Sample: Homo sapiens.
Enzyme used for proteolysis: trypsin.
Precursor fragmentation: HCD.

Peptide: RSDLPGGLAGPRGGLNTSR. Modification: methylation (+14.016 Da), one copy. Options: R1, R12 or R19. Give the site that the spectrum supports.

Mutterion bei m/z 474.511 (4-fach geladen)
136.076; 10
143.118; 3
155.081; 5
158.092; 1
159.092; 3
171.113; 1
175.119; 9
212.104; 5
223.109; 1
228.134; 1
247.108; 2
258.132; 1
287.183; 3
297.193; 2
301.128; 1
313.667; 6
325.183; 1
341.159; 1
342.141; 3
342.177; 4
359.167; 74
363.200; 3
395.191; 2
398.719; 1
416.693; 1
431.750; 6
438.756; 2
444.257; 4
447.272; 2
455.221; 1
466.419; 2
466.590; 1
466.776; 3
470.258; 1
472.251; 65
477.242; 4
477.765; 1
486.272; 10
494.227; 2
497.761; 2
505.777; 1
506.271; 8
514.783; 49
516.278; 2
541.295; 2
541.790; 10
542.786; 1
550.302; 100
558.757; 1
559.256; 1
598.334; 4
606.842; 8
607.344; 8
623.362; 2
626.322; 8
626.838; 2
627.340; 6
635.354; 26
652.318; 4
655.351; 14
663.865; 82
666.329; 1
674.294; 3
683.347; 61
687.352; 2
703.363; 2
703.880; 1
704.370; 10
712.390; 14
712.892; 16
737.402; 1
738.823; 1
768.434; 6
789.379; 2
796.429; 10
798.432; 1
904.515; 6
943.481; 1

For y1 at 175.119, y4 at 477.242 and y7 at 704.370, R12 gives a match and placement on R19 gives none. Localization to R12 is in line with b3 at 359.167, y11++ at 550.302 and y14++ at 663.865; localization to R1 is not. Result: site R12, RSDLPGGLAGPR(+14.02)GGLNTSR.

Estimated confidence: 0.99
What each peak is: y1 = 175.12; y3 = 363.20; y4 = 477.24; y7 = 704.37; y9++ = 486.27; y10++ = 514.78; y11++ = 550.30; y12++ = 606.84; y13++ = 635.35; y14++ = 663.87; y15++ = 712.39; b3 = 359.17; b4 = 472.25; b6 = 626.32; b6++ = 313.67; b7 = 683.35; b7++ = 342.18; b8 = 796.43; b8++ = 398.72; y1-NH3 = 158.09; y10-H2O++ = 505.78; y10-NH3++ = 506.27; y11-H2O++ = 541.30; y11-NH3++ = 541.79; y12-NH3++ = 598.33; y13-NH3++ = 626.84; y14-NH3++ = 655.35; y15-NH3++ = 703.88; b3-H2O = 341.16; b3-NH3 = 342.14; b4-NH3 = 455.22; a4 = 444.26; a8 = 768.43; p-NH3++++ = 470.26; internal GL-CO = 143.12; internal PG = 155.08; internal GL = 171.11; internal PGG = 212.10; internal LN = 228.13; y12++ isotope = 607.34; y15++ isotope = 712.89